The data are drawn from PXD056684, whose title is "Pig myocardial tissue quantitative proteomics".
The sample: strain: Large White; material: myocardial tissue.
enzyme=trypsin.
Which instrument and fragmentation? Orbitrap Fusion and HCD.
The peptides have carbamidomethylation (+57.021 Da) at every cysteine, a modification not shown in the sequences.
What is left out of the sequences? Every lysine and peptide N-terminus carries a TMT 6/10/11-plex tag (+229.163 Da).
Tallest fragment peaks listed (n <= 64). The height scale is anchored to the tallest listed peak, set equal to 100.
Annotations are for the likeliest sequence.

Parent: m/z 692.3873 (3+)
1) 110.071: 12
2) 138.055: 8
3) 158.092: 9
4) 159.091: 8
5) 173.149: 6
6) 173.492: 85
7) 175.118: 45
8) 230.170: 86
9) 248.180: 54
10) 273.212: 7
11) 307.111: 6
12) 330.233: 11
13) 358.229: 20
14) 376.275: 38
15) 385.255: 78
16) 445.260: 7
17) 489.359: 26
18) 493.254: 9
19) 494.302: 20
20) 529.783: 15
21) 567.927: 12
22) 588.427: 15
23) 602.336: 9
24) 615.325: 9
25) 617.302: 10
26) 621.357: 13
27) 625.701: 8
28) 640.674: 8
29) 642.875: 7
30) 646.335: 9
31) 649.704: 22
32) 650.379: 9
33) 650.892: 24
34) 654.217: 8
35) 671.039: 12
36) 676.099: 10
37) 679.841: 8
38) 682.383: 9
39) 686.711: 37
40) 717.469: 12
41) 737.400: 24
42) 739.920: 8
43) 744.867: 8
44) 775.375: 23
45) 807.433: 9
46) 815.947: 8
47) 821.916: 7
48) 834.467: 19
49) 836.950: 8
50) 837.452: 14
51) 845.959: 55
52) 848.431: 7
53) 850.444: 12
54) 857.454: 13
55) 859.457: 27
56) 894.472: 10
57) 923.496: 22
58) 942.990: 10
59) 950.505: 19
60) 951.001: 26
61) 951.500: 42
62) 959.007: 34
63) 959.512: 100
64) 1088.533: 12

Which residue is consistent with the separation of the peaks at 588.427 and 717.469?
Observed 129.042, residue mass 129.043, matched to glutamate (E).

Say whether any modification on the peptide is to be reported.
Modifications to report: none.

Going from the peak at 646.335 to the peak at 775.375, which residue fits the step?
The peaks are 129.040 apart, matching glutamate (E) with residue mass 129.043.

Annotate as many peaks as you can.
[(376.275, "y_1"), (489.359, "y_2"), (588.427, "y_3"), (717.469, "y_4"), (650.892, "y_9++"), (815.947, "y_12++"), (358.229, "b_1"), (445.260, "b_2"), (646.335, "b_4"), (775.375, "b_5"), (615.325, "b_9++"), (679.841, "b_10++"), (850.444, "b_13++"), (807.433, "y_12-NH3++"), (330.233, "a_1"), (686.711, "precursor-NH3+++"), (230.170, "whole tag")]

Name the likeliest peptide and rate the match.
QSNSEANLREEVLK
Chance of being right: 99%

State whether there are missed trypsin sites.
1 missed: after R9.

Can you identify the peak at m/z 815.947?
m/z 815.947 is assigned as y_12++, that is, the last 12 residues (NSEANLREEVLK), charge 2+.

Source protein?
Programmed cell death 6-interacting protein (PDCD6IP, A0A8D0Q6H0), residues 646 to 659 (not unique: other genes encoding it, 4).